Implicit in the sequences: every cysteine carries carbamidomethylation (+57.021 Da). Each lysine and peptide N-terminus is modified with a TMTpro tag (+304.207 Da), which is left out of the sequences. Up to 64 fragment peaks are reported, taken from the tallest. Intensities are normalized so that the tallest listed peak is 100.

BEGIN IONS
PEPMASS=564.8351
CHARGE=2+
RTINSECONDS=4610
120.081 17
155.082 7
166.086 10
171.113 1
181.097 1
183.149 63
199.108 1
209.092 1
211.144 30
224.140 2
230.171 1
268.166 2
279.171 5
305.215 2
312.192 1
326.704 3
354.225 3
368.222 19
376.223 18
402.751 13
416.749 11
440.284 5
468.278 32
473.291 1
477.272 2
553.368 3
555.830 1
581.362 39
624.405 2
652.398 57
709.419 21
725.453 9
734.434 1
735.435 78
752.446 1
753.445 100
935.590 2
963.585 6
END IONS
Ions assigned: 753.45: b4+; 735.44: b4-H2O+; 183.15: internal-PI-CO; 652.40: b3+; 581.36: b2+; 468.28: b1+; 211.14: internal-PI; 376.22: y3+; 120.08: Imm-F; 166.09: y1+; 725.45: a4+; 963.59: b6+; 279.17: y2+; 440.28: a1+; 553.37: a2+; 624.41: a3+; 305.22: whole tag; 935.59: a6+; 477.27: y4+; 312.19: internal-TPI; 171.11: internal-TP-CO; 181.10: internal-TP-H2O; 555.83: p-H2O++; 199.11: internal-TP
Shortlist: {"YIATPIF": 0.99}
Monoisotopic mass: 1127.6551 Da
Bond coverage: 6 of 6
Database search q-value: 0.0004
Source protein: Glutathione S-transferase Mu 1 (Gstm1, P10649)
Measured neutral mass: 1127.656 Da

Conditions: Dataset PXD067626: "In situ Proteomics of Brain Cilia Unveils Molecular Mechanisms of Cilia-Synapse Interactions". Derived from Mus musculus. Digestion enzyme: trypsin. Precursor fragmentation: HCD.